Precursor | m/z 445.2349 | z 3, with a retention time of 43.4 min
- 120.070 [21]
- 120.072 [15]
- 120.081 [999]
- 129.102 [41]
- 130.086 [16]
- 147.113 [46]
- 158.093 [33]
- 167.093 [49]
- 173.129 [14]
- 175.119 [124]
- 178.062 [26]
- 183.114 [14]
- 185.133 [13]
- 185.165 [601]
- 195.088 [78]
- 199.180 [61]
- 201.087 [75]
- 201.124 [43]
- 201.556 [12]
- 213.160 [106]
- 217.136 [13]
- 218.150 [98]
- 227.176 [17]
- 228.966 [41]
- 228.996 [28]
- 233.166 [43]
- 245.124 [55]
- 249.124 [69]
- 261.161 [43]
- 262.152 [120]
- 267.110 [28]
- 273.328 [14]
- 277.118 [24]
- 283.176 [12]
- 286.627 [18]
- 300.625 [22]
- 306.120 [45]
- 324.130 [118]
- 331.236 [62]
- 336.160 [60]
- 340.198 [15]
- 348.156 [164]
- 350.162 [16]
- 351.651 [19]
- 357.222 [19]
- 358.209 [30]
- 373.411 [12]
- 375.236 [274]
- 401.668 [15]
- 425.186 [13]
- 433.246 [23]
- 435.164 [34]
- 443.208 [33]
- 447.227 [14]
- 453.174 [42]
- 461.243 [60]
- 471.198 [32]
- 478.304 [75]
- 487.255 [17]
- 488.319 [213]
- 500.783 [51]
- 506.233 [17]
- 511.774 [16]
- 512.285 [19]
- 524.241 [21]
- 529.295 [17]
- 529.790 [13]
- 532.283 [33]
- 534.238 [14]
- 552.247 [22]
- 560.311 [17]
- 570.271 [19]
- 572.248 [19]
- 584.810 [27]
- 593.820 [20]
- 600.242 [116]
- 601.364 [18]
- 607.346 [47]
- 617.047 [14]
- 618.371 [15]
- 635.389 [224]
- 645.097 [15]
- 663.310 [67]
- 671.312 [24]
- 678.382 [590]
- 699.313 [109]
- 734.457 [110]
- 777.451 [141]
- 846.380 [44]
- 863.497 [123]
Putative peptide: FEGHEVFLLSR
Chance of being right: 0.99
Formula: C62H92N16O17
Theoretical neutral mass: 1332.6826 Da
Precursor mass error: +0.2 ppm
Bonds covered: 10 of 10
Observed mass: 1332.683 Da
Order taken from the database: none
Peak assignments:
- 175.119: y1
- 262.152: y2
- 375.236: y3
- 488.319: y4
- 635.389: y5
- 734.457: y6
- 863.497: y7
- 500.783: y8^2
- 529.295: y9^2
- 593.820: y10^2
- 277.118: b2
- 471.198: b4
- 600.242: b5
- 300.625: b5^2
- 699.313: b6
- 350.162: b6^2
- 846.380: b7
- 158.093: y1-NH3
- 245.124: y2-NH3
- 357.222: y3-H2O
- 358.209: y3-NH3
- 584.810: y10-H2O^2
- 249.124: a2
- 443.208: a4
- 572.248: a5
- 671.312: a6
- 167.093: int. GH-CO
- 173.129: int. LS-CO
- 183.114: int. LS-H2O
- 195.088: int. GH
- 199.180: int. LL-CO
- 201.124: int. LS
- 227.176: int. LL
- 233.166: int. FL-CO
- 261.161: int. FL
- 267.110: int. HE
- 306.120: int. EGH-H2O
- 324.130: int. EGH
- 453.174: int. EGHE
- 120.081: imm. F
Probable second peptide in the scan: LVAEFLAK, 2+, precursor 445.77. Ions: y1 147.113, b2 213.160, y2 218.150, y3 331.236, y4 478.304, b5 560.311, y5 607.346, y6 678.382, y7 777.451

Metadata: Recorded for this sample: organism: Metallosphaera javensis; material: whole cells; treatment: none (host monoculture). The protein sample was treated with trypsin for digestion. Peptides were fragmented with HCD and the spectra were recorded on Orbitrap Exploris 480.